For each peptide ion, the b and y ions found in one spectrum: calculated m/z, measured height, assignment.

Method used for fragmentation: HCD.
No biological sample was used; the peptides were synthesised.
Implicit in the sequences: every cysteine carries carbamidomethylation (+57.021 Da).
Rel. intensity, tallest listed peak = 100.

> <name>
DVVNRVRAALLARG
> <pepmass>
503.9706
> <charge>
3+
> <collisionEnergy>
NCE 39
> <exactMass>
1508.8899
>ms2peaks
639.886	100 = b(12) 2+
547.825	17 = b(10) 2+
215.103	16 = b(2)
671.420	15 = y(7)
604.367	14 = b(11) 2+
600.383	11 = y(6)
648.405	11 = y(12) 2+
420.246	10 = b(7) 2+
416.262	10 = y(4)
529.346	9 = y(5)
463.798	7 = y(9) 2+
303.178	7 = y(3)
491.283	6 = b(9) 2+
598.870	5 = y(11) 2+
414.264	4 = y(8) 2+
584.315	2 = b(5)
232.140	1 = y(2)

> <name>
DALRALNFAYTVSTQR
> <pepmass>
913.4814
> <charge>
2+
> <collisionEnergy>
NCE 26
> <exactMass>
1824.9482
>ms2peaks
855.968	100 = y(15) 2+
175.119	10 = y(1)
1072.542	7 = y(9)
300.155	7 = b(3)
491.257	4 = y(4)
1335.706	4 = b(12)
456.257	3 = b(4)
1186.585	3 = y(10)
590.326	3 = y(5)
640.378	2 = b(6)
854.437	2 = y(7)
754.421	2 = b(7)

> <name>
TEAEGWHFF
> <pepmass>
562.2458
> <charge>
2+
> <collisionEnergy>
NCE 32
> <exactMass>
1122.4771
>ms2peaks
231.098	100 = b(2)
893.394	63 = y(7)
450.214	53 = y(3)
693.314	28 = y(5)
302.135	18 = b(3)
822.357	16 = y(6)
166.086	14 = y(1)
313.155	11 = y(2)
636.293	4 = y(4)
1022.437	3 = y(8)
431.177	2 = b(4)